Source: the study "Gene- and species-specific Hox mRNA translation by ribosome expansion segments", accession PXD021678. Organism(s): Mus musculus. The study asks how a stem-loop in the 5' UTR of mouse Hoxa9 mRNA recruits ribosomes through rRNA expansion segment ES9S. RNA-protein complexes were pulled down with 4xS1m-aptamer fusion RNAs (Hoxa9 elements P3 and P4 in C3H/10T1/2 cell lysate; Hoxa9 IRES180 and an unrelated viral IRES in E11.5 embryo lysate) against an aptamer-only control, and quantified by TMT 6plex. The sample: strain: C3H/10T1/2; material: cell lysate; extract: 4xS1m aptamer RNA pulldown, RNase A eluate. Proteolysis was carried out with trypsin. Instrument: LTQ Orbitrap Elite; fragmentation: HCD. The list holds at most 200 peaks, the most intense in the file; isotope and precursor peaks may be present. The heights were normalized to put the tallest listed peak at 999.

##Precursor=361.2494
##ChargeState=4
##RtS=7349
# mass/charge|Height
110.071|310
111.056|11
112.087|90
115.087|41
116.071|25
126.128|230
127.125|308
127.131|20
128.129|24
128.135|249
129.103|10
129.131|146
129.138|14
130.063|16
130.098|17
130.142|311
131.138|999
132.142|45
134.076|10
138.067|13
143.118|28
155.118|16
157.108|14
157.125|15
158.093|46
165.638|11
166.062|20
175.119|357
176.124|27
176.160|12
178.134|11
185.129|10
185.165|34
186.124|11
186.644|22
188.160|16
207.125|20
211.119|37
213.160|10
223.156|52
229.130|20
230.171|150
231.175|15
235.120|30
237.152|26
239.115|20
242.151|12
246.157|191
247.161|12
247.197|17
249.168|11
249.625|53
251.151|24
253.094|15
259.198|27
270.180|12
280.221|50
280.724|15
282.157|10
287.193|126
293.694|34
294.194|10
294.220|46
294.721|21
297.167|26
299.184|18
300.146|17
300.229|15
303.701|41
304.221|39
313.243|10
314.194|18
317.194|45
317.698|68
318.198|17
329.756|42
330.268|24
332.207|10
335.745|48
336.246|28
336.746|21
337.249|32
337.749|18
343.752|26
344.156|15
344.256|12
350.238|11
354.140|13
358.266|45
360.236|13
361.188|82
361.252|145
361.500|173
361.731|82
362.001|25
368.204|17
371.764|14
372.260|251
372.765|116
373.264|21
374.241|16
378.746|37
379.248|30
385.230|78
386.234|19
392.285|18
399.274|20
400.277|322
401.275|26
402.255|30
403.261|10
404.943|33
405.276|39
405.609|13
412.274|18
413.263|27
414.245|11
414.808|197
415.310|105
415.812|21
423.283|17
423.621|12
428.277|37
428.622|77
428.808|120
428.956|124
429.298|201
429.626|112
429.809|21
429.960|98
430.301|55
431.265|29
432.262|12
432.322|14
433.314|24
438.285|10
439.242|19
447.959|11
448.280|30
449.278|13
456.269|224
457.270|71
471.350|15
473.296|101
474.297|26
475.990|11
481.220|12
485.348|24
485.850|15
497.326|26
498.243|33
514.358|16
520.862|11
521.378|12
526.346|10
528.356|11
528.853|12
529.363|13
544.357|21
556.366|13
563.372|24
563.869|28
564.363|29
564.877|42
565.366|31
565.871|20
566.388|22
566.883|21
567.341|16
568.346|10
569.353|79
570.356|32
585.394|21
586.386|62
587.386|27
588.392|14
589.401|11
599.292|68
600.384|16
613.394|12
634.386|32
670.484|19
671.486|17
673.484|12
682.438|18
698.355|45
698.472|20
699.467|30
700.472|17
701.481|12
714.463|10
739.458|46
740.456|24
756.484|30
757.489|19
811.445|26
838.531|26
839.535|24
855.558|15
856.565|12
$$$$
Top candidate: [TMT6plex]-K[TMT6plex]VGLIAARR - firm
Modified residues: a TMT 6/10/11-plex tag on the N-terminus and a TMT 6/10/11-plex tag on K1
Molecular formula: C59[13C]8H122N18[15N]2O14
Precursor error: +1.8 ppm
Matched intensity: 53%
Backbone bonds with an ion: 7 of 8
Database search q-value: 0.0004
Protein: Large ribosomal subunit protein uL2 (Rpl8, P62918)
Residues: 234-242
Species: Mus musculus
Observed mass: 1440.968 Da
Ion assignments:
* 112.087 = immonium R-NH3
* 126.128 = tag reporter
* 127.125 = tag reporter
* 127.131 = tag reporter
* 128.129 = tag reporter
* 128.135 = tag reporter
* 129.131 = tag reporter
* 129.138 = tag reporter
* 130.142 = tag reporter
* 131.138 = tag reporter
* 132.142 = tag reporter iso1
* 157.108 = y1-H2O
* 158.093 = y1-NH3
* 175.119 = y1
* 176.124 = y1 iso1
* 230.171 = whole tag
* 231.175 = whole tag iso1
* 237.152 = y4++
* 270.180 = internal VGL
* 293.694 = y5++
* 294.194 = y5++ iso1
* 294.220 = b1++
* 294.721 = b1++ iso1
* 299.184 = internal AAR
* 314.194 = y2-NH3
* 343.752 = b2++
* 344.256 = b2++ iso1
* 350.238 = y6++
* 361.252 = p++++
* 361.500 = p++++ iso1
* 372.260 = b3++
* 372.765 = b3++ iso1
* 373.264 = b3++ iso2
* 378.746 = y7++
* 379.248 = y7++ iso1
* 385.230 = y3-NH3
* 386.234 = y3-NH3 iso1
* 402.255 = y3
* 403.261 = y3 iso1
* 428.277 = y8++
* 428.808 = b4++
* 456.269 = y4-NH3
* 457.270 = y4-NH3 iso1
* 473.296 = y4
* 474.297 = y4 iso1
* 485.348 = b5++
* 485.850 = b5++ iso1
* 520.862 = b6++
* 569.353 = y5-NH3
* 570.356 = y5-NH3 iso1
* 586.386 = y5
* 587.386 = y5 iso1
* 588.392 = y5 iso2
* 589.401 = y5 iso3
* 682.438 = y6-NH3
* 699.467 = y6
* 700.472 = y6 iso1
* 701.481 = y6 iso2
* 739.458 = y7-NH3
* 740.456 = y7-NH3 iso1
* 756.484 = y7
* 757.489 = y7 iso1
* 838.531 = y8-NH3
* 839.535 = y8-NH3 iso1
* 855.558 = y8
* 856.565 = y8 iso1
Probably mixed in: [TMT6plex]-GIPHLVTHDAR (4+, m/z 361.96): y2 246.157, b2 400.277, b3 497.326, y4 498.243, y5 599.292, b4 634.386, y6 698.355, y7 811.445